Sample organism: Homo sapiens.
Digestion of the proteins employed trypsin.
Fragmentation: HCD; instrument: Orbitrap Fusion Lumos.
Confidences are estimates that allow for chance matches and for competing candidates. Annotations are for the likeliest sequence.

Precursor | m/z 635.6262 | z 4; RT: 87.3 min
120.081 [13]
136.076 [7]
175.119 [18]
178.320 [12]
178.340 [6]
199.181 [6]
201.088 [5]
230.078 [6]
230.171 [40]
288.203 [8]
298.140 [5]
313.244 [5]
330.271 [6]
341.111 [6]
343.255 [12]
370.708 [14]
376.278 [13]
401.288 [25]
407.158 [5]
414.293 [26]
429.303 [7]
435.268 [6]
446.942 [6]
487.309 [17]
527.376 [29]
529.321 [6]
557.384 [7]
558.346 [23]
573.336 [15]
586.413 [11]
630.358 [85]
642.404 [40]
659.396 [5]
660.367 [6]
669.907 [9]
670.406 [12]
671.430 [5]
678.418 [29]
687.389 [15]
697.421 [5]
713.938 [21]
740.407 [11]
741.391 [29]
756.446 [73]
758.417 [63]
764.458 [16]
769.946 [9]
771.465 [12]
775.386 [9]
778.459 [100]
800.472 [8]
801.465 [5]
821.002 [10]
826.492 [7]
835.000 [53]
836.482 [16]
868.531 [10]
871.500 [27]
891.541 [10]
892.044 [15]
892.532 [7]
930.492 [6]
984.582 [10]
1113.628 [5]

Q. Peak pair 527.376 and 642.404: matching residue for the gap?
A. The gap comes to 115.028. The residue that fits is aspartate (D), residue mass 115.027.

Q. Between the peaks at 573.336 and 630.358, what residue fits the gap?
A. The gap equals 57.022 and corresponds to glycine (G), which has a residue mass of 57.021.

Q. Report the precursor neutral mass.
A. The value is 2538.476 Da, the product of (m/z − 1.00728) and 4.

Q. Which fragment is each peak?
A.
b10++	778.459
y6	630.358
b5	756.446
y7	758.417
b11++	835.000
intact tag	230.171
b4	642.404
b8++	678.418
b3	527.376
y7-NH3	741.391
y8	871.500
b2	414.293
y3	401.288
internal EK(tmt)A	558.346
b9++	713.938
y1	175.119
internal EK(tmt)	487.309
internal EK(tmt)AE	687.389
y5	573.336
b12++ isotope	892.044
y7-H2O++	370.708
b8-NH3++ isotope	670.406
y12++	771.465
b1	343.255
y7-H2O	740.407
b12++	891.541
y9	984.582
b10-NH3++	769.946
b8-NH3++	669.907
y2	288.203
internal K(tmt)A	429.303
b11-NH3++	826.492
y14++	892.532
internal DN	230.078
internal LEK(tmt)A	671.430
y10	1113.628
internal AE	201.088

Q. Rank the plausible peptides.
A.
  (tmt)-IAIDNLEK(tmt)AELLQGGDLLR | 99%

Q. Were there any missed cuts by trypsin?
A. 1, located after K8.

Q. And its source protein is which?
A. Vesicle transport protein SEC20 (BNIP1, Q12981), residues 104 to 122.